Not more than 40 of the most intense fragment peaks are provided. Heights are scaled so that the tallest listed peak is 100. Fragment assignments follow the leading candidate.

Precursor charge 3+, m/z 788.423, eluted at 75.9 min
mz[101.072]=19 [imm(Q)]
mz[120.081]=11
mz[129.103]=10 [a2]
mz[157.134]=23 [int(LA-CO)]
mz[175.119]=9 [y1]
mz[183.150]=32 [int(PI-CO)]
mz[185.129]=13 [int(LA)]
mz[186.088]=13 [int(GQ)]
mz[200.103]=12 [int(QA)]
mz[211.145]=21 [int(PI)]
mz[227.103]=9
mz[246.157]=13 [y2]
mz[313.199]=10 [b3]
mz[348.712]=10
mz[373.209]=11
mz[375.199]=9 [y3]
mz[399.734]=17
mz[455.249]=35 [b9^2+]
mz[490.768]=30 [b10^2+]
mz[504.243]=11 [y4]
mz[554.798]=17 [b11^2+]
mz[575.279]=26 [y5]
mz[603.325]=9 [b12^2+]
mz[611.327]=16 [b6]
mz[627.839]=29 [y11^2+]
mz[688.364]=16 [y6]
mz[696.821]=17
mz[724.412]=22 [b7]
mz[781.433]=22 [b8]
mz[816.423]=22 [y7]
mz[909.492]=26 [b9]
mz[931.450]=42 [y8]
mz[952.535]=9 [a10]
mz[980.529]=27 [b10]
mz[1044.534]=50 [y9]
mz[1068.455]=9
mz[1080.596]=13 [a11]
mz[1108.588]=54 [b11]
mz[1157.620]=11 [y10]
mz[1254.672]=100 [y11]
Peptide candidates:
1) VGRPSNIGQAQPIIDQLAEEAR isolated at M+1: 0.90
Modifications: none
Molecular formula: C100H168N32O34
Theoretical neutral mass: 2361.2401 Da
Backbone bonds with an ion: 17 of 21
Source protein: Poly(U)-binding-splicing factor PUF60 (PUF60, Q9UHX1)
Location: 202-223
Stretches of unproven order: V1-R3, P4-N6

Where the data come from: Species: Homo sapiens. Sample conditions: material: bladder tissue; method: LC-MS/MS, Q Exactive HF. Protein digestion was performed with trypsin. Which fragmentation method? HCD.